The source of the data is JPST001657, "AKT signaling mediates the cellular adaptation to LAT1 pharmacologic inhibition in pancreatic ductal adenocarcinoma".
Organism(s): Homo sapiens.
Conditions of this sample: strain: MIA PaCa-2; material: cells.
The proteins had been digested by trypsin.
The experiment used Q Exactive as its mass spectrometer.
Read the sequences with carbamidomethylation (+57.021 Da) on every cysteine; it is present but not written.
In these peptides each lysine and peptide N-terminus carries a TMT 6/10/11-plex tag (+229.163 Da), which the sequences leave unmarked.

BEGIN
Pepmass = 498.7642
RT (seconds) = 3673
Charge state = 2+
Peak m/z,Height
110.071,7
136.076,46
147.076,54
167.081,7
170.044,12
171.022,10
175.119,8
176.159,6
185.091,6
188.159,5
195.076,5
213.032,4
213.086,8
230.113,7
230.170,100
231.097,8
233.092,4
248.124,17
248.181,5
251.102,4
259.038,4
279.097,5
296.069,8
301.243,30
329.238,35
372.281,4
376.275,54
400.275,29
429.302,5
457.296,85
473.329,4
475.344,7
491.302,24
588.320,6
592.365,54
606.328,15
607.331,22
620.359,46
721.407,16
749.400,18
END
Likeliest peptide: VAGYETQ (99%)
Molecular formula: C41[13C]4H70N9[15N]O15
Precursor error: +1.2 ppm
Share of listed intensity explained: 70%
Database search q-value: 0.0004
Residues the ladder does not order: none
Peak identities:
- 147.076: y1 +Q
- 248.124: y2 +T
- 329.238: b1 +V
- 400.275: b2 +A
- 457.296: b3 +G
- 620.359: b4 +Y
- 749.400: b5 +E
- 230.113: y2-H2O
- 231.097: y2-NH3
- 301.243: a1
- 372.281: a2
- 429.302: a3
- 592.365: a4
- 721.407: a5
- 136.076: imm(Y)
- 230.170: whole tag